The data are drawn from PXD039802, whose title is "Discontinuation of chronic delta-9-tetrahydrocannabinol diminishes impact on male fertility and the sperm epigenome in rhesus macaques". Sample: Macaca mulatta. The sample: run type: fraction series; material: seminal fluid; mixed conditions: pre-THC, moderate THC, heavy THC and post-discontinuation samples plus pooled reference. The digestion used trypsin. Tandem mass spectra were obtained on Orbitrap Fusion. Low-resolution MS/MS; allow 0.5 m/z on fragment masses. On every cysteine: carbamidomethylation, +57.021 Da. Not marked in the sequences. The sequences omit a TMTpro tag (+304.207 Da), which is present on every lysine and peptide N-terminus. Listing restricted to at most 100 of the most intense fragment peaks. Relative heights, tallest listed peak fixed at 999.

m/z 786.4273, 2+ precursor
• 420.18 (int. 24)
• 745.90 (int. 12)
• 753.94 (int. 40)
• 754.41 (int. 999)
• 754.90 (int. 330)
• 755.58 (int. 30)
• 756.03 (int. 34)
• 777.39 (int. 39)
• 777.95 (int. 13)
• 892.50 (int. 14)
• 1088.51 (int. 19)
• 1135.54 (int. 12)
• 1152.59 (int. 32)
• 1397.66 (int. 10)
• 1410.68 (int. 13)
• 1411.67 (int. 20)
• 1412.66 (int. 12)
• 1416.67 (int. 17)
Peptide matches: {"DLM[Oxidation]VLNEVYR": "90%"}
Chemical formula: C63[13C]7H115N15[15N]2O21S; Calculated monoisotopic mass: 1570.8350 Da; Mass error: +3.2 ppm; Share of listed intensity explained: 5%; Cleavages seen: 2 of 9; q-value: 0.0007; Protein's organism: Macaca mulatta; Observed mass: 1570.840 Da; Order not fixed by the main ion series: L2-Y9
Annotation: 777.39 [parent-H2O++]; 1152.59 [y9]; 1397.66 [b9]